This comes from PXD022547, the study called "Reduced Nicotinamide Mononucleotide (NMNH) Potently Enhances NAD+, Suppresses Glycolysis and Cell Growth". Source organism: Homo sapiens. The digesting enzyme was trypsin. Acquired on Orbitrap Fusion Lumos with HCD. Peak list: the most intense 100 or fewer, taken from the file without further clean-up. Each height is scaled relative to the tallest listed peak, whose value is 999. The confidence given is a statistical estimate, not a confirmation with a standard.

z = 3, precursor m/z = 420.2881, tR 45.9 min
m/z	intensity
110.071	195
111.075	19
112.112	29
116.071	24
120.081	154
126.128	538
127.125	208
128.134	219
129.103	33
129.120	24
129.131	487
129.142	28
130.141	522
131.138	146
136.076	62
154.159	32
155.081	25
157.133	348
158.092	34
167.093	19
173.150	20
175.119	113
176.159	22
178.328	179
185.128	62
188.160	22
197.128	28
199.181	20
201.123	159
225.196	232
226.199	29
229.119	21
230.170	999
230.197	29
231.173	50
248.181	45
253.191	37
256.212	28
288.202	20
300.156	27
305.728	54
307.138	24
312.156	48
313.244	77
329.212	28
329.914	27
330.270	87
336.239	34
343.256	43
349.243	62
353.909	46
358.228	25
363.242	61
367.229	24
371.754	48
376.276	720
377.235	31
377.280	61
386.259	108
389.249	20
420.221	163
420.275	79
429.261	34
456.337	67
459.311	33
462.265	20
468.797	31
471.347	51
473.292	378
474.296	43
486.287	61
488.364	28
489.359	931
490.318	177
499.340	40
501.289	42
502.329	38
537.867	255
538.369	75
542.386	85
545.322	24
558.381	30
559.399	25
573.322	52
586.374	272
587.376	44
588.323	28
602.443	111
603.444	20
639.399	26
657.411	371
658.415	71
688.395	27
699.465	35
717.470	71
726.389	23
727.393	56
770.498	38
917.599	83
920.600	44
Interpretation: ALK[TMT6plex]DLLK[TMT6plex], probability 95%
Mods: a TMT 6/10/11-plex tag on K3 and a TMT 6/10/11-plex tag on K7; Monoisotopic mass: 1257.8426 Da; Matched intensity: 63%; Bonds covered: 5 of 6; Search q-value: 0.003; Order not fixed by the main ion series: A1-L2
Assignments: 230.170 (intact tag), 489.359 (y2), 376.276 (y1), 126.128 (reporter), 130.141 (reporter), 129.131 (reporter), 657.411 (b4), 157.133 (a2), 586.374 (LK[TMT6plex]D internal), 537.867 (y5^2), 128.134 (reporter), 127.125 (reporter), 131.138 (reporter), 602.443 (y3), 542.386 (b3), 538.369 (y5^2+i), 658.415 (b4+i), 717.470 (y4), 185.128 (b2), 377.280 (y1+i), 471.347 (y2-H2O), 231.173 (intact tag+i), 587.376 (LK[TMT6plex]D internal+i), 770.498 (b5), 699.465 (y4-H2O), 377.235 (b5-NH3^2), 129.142 (reporter), 329.212 (b4^2), 639.399 (b4-H2O), 603.444 (y3+i)